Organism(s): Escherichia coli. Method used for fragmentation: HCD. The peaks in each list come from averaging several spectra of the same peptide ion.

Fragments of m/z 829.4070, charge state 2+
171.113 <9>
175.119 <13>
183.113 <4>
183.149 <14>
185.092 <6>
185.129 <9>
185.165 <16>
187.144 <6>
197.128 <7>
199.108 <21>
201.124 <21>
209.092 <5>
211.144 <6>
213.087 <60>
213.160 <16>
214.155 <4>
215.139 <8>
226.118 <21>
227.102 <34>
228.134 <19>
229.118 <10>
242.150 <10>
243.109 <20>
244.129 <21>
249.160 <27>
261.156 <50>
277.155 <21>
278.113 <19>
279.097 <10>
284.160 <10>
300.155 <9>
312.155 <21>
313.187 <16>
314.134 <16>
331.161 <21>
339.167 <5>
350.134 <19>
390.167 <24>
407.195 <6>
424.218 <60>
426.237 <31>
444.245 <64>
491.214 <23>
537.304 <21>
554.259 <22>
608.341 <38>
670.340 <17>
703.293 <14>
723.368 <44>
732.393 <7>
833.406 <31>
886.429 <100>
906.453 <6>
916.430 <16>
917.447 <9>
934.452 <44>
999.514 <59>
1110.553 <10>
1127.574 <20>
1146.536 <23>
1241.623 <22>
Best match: TTDVNQLYDALYNK
ID confidence: very high, 99%
Mods: none; Share of listed intensity explained: 37%; Stretches of unproven order: T1-V4, N13-K14
Identified fragments: 185.092 b2-H2O+; 244.129 y2-NH3+; 261.156 y2+; 300.155 DAL internal; 350.134 YDA internal; 407.195 y3-NH3+; 424.218 y3+; 537.304 y4+; 608.341 y5+; 723.368 y6+; 886.429 y7+; 999.514 y8+; 1110.553 y9-NH3+; 1127.574 y9+; 1241.623 y10+